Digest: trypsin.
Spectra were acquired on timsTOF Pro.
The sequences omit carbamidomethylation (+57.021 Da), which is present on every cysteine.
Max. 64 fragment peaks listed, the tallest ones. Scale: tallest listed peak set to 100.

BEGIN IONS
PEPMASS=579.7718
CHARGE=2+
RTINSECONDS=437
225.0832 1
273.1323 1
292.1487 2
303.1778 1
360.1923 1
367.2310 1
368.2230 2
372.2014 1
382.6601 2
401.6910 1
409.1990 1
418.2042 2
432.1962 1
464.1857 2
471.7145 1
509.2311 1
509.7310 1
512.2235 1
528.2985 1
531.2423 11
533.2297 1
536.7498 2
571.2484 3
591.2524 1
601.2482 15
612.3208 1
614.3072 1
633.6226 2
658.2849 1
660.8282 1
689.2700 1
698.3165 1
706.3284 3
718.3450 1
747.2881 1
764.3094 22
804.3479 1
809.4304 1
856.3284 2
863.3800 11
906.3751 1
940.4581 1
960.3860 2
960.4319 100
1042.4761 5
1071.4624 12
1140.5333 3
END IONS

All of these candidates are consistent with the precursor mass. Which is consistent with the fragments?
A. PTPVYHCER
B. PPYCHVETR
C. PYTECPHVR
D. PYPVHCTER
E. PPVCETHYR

A (PTPVYHCER).

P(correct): 99%
Explained peaks:
464.19 → y3
601.25 → y4
764.31 → y5
382.66 → y5^2
863.38 → y6
432.20 → y6^2
960.43 → y7
531.24 → y8^2
747.29 → y5-NH3
471.71 → y7-H2O^2
360.19 → internal PVY